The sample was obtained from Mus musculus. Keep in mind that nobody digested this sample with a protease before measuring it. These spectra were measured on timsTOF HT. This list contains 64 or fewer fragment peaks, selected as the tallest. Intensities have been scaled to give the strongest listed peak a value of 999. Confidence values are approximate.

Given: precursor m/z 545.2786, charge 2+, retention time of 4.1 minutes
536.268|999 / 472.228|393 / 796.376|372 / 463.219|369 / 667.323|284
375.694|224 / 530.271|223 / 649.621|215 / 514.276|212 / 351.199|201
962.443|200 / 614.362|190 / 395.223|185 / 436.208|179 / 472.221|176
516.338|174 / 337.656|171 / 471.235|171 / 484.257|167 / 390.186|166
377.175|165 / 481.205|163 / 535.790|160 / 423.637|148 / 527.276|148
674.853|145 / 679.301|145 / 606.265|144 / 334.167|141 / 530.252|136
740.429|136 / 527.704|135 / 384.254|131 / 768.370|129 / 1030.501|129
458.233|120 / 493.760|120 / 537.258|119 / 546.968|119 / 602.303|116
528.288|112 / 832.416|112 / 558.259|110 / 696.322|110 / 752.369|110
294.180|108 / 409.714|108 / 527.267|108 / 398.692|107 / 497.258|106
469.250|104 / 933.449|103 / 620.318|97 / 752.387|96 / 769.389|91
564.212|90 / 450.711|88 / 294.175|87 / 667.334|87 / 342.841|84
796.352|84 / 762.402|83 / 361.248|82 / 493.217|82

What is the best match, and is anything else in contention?
RGGAESHTFK, secure

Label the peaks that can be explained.
y2+ = 294.18; y3+ = 395.22; b8++ = 398.69; b9-H2O++ = 463.22; b5+ = 471.24; b9++ = 472.22; y4-H2O+ = 514.28; a6+ = 530.27; precursor-H2O++ = 536.27; b6+ = 558.26; y5-NH3+ = 602.30; b8+ = 796.38; y9+ = 933.45

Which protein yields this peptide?
Cysteine-rich protein 1 (Crip1, P63254), residues 68 to 77.

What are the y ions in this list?
y2, y3 and y9.

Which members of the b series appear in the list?
b5, b6, b8 and b9.